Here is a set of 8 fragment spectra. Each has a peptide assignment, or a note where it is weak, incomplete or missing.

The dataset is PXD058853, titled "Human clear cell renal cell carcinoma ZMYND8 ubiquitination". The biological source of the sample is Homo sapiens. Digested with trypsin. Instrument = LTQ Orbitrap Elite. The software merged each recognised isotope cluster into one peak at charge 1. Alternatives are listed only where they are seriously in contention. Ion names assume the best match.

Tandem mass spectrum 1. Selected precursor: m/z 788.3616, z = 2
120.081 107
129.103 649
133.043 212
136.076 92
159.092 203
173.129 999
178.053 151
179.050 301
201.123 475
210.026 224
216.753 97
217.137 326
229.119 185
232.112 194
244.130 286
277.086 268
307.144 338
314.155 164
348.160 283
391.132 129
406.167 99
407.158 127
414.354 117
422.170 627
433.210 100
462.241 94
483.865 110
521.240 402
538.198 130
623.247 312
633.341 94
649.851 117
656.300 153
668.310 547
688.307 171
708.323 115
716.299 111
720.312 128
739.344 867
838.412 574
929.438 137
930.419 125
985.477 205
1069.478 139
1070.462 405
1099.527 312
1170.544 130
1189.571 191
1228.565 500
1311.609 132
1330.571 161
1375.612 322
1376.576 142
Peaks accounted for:
120.081	imm(F)
133.043	imm(C(cam))
173.129	a2
179.050	y1
201.123	b2
244.130	int(DK)
277.086	int(M(ox)E)
307.144	y2
348.160	b3
391.132	int(M(ox)EN)
422.170	y3
433.210	int(AFVD)
521.240	y4
538.198	int(M(ox)ENF)
668.310	y5
688.307	y11++
720.312	b6-H2O
739.344	y6
838.412	y7
985.477	y8
1099.527	y9
1228.565	y10
1311.609	y11-CH4SO
1375.612	y11
Possible sequences:
#1 TVM(ox)ENFVAFVDKC(cam) [0.99]
Modifications: oxidation on M3 and carbamidomethylation on C13 | Mass error: -1.4 ppm | Protein match: Albumin (ALB, P02769) | Protein's organism: Bos taurus

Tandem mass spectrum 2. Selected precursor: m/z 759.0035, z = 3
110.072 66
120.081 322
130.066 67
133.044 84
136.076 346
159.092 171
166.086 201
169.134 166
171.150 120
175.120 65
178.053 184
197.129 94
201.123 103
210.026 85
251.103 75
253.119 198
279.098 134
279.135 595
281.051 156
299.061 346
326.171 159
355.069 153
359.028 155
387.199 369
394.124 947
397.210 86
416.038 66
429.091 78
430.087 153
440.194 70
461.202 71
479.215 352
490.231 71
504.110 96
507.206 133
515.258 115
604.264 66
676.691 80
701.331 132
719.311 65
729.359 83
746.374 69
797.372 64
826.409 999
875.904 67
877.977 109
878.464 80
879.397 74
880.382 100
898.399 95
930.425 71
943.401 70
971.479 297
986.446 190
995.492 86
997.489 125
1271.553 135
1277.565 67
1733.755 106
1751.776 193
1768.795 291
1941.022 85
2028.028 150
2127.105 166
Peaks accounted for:
110.072	imm(H)
120.081	imm(F)
133.044	imm(C(cam))
136.076	imm(Y)
166.086	y1
169.134	int(PV-CO)
197.129	int(PV)
251.103	a2
253.119	y2
279.098	b2
326.171	int(DIP)
394.124	b3
397.210	int(PVEA)
479.215	a4
507.206	b4
604.264	b5
729.359	y6
826.409	y7
875.904	y16-H2O++
986.446	y8
1271.553	y11
1751.776	y16-NH3
1768.795	y16
Possible sequences:
#1 YDDIPVEATGNNC(cam)PPHIESF [0.99]
Modifications: carbamidomethylation on C13 | Mass error: -0.5 ppm | Protein match: ATP-dependent RNA helicase DDX3X (DDX3X, O00571) | Protein's organism: Homo sapiens

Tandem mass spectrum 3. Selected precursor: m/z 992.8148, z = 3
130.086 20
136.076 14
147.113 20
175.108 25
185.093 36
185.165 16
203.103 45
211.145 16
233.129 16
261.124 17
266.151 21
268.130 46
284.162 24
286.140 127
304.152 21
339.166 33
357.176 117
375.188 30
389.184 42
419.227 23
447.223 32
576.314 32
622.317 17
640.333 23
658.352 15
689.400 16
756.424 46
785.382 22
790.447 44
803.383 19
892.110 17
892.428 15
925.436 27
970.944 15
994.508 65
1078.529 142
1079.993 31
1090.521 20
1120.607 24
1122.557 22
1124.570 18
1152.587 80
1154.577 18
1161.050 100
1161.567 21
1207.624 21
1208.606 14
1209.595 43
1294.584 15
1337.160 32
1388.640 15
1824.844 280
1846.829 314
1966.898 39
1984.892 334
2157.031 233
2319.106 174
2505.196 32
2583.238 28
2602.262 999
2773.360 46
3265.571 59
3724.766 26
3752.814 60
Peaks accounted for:
130.086	y1-NH3
136.076	imm(Y)
147.113	y1
175.108	a2
185.093	b2-H2O
203.103	b2
211.145	int(PL)
233.129	int(YP-CO)
261.124	int(YP)
266.151	int(PSV-H2O)
284.162	int(PSV)
286.140	b3-H2O
304.152	b3
357.176	b4-H2O
375.188	b4
447.223	int(PSVY)
576.314	y5
640.333	b7-H2O
658.352	b7
689.400	y6
790.447	y7
803.383	b8-H2O
1078.529	y21++
1120.607	y11
1207.624	y12
1209.595	y23++
1337.160	y26++
1846.829	y18
2319.106	y22
2505.196	y24
2602.262	y25
Possible sequences:
#1 TTTAPSVYPLVPGC(cam)SDTSGSSVTLGC(cam)LVK with a sodium ion in place of a proton (+21.982 Da); the site is not settled [0.90]

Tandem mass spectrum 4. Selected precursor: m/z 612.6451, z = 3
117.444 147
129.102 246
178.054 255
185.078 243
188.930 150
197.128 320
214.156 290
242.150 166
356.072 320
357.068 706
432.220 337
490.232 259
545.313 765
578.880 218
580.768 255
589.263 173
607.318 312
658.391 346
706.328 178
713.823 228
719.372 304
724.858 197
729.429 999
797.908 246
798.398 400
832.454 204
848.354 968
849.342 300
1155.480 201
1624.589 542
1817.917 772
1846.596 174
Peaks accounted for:
214.156	a2
242.150	b2
432.220	y3
490.232	b8++
545.313	y4
580.768	b10-H2O++
658.391	y5
724.858	y12-NH3++
729.429	y6
797.908	y13++
848.354	b7-H2O
849.342	b7-NH3
Possible sequences:
#1 QLEQDHDLQAILQER [0.90]
Modifications: none | Mass error: -2.1 ppm | Protein match: ATP-dependent RNA helicase A (DHX9, Q08211) | Protein's organism: Homo sapiens

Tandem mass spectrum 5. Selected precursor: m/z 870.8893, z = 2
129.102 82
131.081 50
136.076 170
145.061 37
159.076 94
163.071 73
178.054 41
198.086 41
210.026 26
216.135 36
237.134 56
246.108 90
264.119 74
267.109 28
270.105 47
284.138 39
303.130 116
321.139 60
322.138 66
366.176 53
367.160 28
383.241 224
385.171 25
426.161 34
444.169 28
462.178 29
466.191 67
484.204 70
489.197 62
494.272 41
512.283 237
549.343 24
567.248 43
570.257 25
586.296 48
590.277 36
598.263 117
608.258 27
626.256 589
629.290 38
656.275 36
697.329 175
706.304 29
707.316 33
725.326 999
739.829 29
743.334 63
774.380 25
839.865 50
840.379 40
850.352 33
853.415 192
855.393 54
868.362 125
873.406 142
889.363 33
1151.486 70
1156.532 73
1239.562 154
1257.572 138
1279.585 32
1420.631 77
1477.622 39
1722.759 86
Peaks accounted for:
131.081	a2
136.076	imm(Y)
145.061	y2-H2O
159.076	b2
163.071	y2
246.108	y3-H2O
264.119	y3
270.105	b3-H2O
303.130	y4-H2O
321.139	y4
322.138	int(TYG)
385.171	int(PDAT)
444.169	b5-H2O
462.178	b5
466.191	y5-H2O
484.204	y5
567.248	y6-H2O
570.257	b11-NH3++
590.277	b6
629.290	b12++
850.352	y9-H2O
855.393	b8-H2O
868.362	y9
873.406	b8
1151.486	y11
1156.532	b11
1239.562	b12-H2O
1257.572	b12
1279.585	y12
1420.631	b13
Possible sequences:
#1 ASESSKPWPDATYGTGS [0.99]
Modifications: none | Mass error: +0.1 ppm | Protein match: Thyroid hormone receptor-associated protein 3 (THRAP3, Q9Y2W1) | Protein's organism: Homo sapiens

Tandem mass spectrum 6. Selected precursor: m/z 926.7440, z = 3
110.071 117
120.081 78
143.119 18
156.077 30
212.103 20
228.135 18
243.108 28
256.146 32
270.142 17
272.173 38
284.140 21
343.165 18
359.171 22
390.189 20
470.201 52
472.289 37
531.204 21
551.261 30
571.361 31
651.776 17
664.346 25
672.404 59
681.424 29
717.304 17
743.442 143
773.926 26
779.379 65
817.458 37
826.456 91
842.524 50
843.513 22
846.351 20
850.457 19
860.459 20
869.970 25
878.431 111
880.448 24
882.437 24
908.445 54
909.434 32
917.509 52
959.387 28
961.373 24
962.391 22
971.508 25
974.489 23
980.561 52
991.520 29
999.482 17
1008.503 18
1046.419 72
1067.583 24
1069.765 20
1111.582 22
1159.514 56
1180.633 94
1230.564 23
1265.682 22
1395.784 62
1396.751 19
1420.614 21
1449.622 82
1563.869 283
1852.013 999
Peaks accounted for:
110.071	imm(H)
120.081	imm(F)
143.119	a2
470.201	y5
959.387	y9
1046.419	y10
1159.514	y11
1230.564	b11
1420.614	y13
Possible sequences:
#1 GLPWSC(cam)SVEDVQNFLSDC(cam)TIHDGAA [0.90]
Modifications: carbamidomethylation on C6 and carbamidomethylation on C18 | Mass error: +1.5 ppm | Protein match: Heterogeneous nuclear ribonucleoprotein F (HNRNPF, P52597) | Protein's organism: Homo sapiens

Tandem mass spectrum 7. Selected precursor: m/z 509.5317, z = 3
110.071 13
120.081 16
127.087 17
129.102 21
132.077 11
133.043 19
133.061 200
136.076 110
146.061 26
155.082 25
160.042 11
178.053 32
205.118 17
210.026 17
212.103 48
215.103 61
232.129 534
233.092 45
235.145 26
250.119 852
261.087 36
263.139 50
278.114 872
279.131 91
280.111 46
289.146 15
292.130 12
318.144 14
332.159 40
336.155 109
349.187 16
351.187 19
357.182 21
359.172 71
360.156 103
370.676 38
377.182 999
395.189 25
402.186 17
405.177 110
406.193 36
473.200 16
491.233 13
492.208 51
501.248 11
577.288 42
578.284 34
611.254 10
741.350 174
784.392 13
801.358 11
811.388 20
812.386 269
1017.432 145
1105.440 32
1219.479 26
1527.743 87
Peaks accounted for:
110.071	imm(H)
120.081	imm(F)
129.102	y1-H2O
133.043	a1
280.111	a2
473.200	y8++
801.358	y6
1105.440	y9
1219.479	y10
Possible sequences:
#1 C(cam)FNC(cam)GSEEHQMK [0.65]
#2 another sequence or form [0.35]

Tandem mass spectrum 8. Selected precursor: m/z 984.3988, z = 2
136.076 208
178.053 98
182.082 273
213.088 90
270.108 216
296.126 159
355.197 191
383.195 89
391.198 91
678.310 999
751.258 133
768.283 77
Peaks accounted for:
136.076	imm(Y)
182.082	y1
213.088	int(PD)
270.108	int(PDG)
296.126	y3
383.195	int(PDGL)
391.198	y4-H2O
678.310	y7
751.258	b7-NH3
768.283	b7
Possible sequences:
#1 MGMGNNYSGGYGTPDGLGGY [0.60]
#2 another sequence or form [0.40]